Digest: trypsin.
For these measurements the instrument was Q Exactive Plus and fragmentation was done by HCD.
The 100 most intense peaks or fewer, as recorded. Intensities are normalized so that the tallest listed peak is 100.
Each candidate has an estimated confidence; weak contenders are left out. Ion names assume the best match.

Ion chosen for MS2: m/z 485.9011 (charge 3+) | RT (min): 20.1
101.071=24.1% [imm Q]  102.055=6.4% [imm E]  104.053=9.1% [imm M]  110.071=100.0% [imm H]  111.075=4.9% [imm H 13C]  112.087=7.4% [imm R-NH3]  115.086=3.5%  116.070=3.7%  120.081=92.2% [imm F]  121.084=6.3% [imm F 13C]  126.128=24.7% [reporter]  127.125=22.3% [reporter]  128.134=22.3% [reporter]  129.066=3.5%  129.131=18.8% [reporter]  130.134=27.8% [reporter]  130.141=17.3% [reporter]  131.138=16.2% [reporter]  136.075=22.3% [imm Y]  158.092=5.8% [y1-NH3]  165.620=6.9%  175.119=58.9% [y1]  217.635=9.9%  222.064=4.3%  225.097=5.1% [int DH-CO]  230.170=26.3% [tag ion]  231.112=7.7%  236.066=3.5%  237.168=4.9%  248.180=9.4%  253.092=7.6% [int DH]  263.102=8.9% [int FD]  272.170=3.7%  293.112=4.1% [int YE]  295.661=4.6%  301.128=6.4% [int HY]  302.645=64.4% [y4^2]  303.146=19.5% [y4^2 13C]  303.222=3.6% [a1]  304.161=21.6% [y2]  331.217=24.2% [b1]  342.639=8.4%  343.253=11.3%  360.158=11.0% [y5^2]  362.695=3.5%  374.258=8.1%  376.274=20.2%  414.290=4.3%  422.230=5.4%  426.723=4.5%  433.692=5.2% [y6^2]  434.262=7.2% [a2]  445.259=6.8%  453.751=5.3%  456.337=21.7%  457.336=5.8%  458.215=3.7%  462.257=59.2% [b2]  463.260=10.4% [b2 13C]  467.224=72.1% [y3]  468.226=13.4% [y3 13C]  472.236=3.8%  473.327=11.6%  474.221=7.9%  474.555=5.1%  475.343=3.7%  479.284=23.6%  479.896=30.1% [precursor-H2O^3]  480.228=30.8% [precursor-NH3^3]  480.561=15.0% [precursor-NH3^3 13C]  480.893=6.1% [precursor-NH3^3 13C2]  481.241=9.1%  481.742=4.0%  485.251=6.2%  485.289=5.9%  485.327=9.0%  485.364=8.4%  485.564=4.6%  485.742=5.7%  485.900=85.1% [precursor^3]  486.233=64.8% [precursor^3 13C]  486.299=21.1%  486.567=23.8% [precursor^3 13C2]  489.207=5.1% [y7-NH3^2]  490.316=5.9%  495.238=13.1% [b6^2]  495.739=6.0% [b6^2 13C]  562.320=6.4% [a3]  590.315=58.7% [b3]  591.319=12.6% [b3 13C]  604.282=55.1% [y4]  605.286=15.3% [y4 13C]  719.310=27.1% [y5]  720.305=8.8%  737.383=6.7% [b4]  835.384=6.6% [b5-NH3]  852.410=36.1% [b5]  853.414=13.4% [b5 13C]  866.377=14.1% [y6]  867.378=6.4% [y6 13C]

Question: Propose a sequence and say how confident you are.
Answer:
1. (+229.16)-TMQFDHYER (confidence 99%)

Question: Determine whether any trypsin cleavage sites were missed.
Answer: None.

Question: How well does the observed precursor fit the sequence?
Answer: Since the calculated m/z is 485.9011, the error works out to 0.0 ppm.

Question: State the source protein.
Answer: Elongation factor G (fusA, A0A6P1ZH09), residues 670 to 678.